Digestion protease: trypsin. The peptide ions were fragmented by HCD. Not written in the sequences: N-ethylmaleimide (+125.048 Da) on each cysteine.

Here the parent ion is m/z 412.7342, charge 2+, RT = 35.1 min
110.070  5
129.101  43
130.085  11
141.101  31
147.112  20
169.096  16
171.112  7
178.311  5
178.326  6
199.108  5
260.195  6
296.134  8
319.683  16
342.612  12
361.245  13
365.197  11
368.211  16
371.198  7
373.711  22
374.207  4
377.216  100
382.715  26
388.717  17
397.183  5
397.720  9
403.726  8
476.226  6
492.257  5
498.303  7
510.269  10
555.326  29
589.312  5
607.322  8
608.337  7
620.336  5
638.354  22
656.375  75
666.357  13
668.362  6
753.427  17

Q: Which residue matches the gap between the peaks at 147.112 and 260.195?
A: The difference is 113.083, which corresponds to leucine or isoleucine (L/I), residue mass 113.084.

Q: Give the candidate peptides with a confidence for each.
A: {"APTGHTLK": "firm, 99%"}

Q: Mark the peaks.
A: {"110.070": "imm. H", "129.101": "y1-H2O", "130.085": "y1-NH3", "141.101": "a2", "147.112": "y1", "169.096": "b2", "171.112": "int(PT-CO)", "199.108": "int(PT)", "260.195": "y2", "296.134": "int(TGH)", "319.683": "y6-H2O^2+", "361.245": "y3", "368.211": "y7-H2O^2+", "377.216": "y7^2+", "397.183": "int(TGHT)", "403.726": "precursor-H2O^2+", "498.303": "y4", "555.326": "y5", "607.322": "int(PTGHTL)", "638.354": "y6-H2O", "656.375": "y6", "753.427": "y7"}

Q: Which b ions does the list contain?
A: b2.

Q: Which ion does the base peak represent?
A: Ion y7^2+ is the peak at m/z 377.216: the last 7 residues (PTGHTLK), charge 2+.

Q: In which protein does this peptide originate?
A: RHTO0S15e04170g1_1 (RHTO0S_15e04170g, A0A061BDC1, Rhodotorula toruloides), residues 156 to 163 (other genes whose proteins hold it: 1).